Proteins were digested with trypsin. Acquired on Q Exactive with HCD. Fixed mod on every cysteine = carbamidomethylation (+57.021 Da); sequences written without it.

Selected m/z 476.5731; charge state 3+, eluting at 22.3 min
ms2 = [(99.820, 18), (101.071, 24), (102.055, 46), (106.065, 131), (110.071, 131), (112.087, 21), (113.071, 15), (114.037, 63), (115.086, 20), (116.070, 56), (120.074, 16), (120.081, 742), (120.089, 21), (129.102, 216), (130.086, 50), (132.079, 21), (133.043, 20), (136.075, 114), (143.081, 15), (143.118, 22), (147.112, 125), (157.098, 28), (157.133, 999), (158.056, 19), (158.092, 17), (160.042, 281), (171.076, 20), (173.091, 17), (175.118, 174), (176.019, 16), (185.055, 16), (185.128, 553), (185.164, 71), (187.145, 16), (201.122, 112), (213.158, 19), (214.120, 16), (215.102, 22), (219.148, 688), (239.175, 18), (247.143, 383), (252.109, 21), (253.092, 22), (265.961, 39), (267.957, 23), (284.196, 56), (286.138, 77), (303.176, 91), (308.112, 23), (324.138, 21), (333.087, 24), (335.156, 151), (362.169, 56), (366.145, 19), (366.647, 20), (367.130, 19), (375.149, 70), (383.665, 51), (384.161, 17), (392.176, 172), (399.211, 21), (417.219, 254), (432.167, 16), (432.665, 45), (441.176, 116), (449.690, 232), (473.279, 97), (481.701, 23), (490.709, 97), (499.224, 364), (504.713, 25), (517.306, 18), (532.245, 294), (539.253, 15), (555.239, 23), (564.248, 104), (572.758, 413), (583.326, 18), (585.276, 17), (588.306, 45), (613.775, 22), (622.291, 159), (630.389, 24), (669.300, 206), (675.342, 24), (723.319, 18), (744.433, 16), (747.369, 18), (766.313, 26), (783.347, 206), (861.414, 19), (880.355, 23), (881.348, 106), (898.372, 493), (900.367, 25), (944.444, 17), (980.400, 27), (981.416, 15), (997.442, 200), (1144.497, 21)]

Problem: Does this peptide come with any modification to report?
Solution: Modifications to report: none.

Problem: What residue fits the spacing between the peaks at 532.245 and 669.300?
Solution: Gap 137.055: histidine (H), residue mass 137.059.

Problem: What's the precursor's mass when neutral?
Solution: 1426.697 Da, found by subtracting 1.00728 from the m/z and multiplying the difference by 3.

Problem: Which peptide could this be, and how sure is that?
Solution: ALVFVDNHDNQR
Conf.: confident, 99%
Alternatives: -

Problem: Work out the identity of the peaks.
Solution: 175.118 = y1 | 303.176 = y2 | 417.219 = y3 | 532.245 = y4 | 669.300 = y5 | 335.156 = y5^2+ | 783.347 = y6 | 392.176 = y6^2+ | 898.372 = y7 | 449.690 = y7^2+ | 997.442 = y8 | 499.224 = y8^2+ | 572.758 = y9^2+ | 622.291 = y10^2+ | 185.128 = b2 | 284.196 = b3 | 158.092 = y1-NH3 | 399.211 = y3-H2O | 766.313 = y6-NH3 | 383.665 = y6-NH3^2+ | 880.355 = y7-H2O | 881.348 = y7-NH3 | 441.176 = y7-NH3^2+ | 490.709 = y8-NH3^2+ | 564.248 = y9-NH3^2+ | 613.775 = y10-NH3^2+ | 157.133 = a2 | 185.164 = int(LV-CO) | 213.158 = int(LV) | 215.102 = int(VD) | 219.148 = int(VF-CO) | 247.143 = int(VF) | 252.109 = int(NH) | 253.092 = int(HD) | 362.169 = int(FVD) | 101.071 = immonium Q | 110.071 = immonium H | 112.087 = immonium R-NH3 | 120.081 = immonium F

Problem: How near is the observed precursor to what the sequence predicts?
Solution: Error in ppm: +1.5 (calculated m/z 476.5724).

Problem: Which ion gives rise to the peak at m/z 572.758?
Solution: The ion y9^2+ accounts for m/z 572.758: the last 9 residues (FVDNHDNQR), charge 2+.

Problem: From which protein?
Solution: Pancreatic alpha-amylase (AMY2A, P04746), residues 307 to 318; number of other genes with the same peptide: 2.